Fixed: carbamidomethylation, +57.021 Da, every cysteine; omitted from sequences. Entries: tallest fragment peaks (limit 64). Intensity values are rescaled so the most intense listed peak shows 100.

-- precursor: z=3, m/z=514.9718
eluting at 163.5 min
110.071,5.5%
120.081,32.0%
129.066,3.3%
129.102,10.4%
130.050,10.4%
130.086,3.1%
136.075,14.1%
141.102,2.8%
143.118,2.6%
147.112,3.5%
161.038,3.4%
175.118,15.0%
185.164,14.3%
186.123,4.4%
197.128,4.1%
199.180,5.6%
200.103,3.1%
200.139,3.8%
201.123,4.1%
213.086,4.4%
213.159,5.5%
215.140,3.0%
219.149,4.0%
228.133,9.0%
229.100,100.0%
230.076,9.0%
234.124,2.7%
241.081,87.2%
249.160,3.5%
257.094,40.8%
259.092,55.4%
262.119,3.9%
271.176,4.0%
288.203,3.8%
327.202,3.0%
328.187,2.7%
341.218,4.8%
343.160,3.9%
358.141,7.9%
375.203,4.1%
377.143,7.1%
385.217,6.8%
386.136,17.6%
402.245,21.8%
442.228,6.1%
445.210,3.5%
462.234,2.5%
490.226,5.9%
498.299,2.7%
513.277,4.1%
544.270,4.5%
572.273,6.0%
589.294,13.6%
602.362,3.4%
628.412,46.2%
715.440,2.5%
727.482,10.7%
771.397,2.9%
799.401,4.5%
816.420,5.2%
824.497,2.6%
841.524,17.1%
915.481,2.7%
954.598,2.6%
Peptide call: VLDNFLNVLINIR
Probability: 0.99
Modified residues: none; Theoretical neutral mass: 1541.8930 Da; Mass error: +0.4 ppm; Protein: [Pyruvate dehydrogenase (acetyl-transferring)] kinase isozyme 3, mitochondrial (Pdk3, Q922H2); Protein's organism: Mus musculus
Assigned peaks: y1+ = 175.118 | y2+ = 288.203 | y3+ = 402.245 | y5+ = 628.412 | y6+ = 727.482 | y7+ = 841.524 | y8+ = 954.598 | b2+ = 213.159 | b3+ = 328.187 | b4+ = 442.228 | b5+ = 589.294 | b7+ = 816.420 | b8+ = 915.481 | y2-NH3+ = 271.176 | y3-NH3+ = 385.217 | y4-NH3+ = 498.299 | y7-NH3+ = 824.497 | b5-NH3+ = 572.273 | b7-NH3+ = 799.401 | a2+ = 185.164 | internal LNV = 327.202 | internal LIN = 341.218 | internal LDN = 343.160 | internal NFL = 375.203 | internal DNF = 377.143 | internal LDNF = 490.226 | imm. F = 120.081

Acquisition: Taxonomy: Mus musculus. Conditions of this sample: genotype: wild type. Peptides were produced with trypsin as the protease. Mass spectrometer Q Exactive Plus, fragmentation HCD.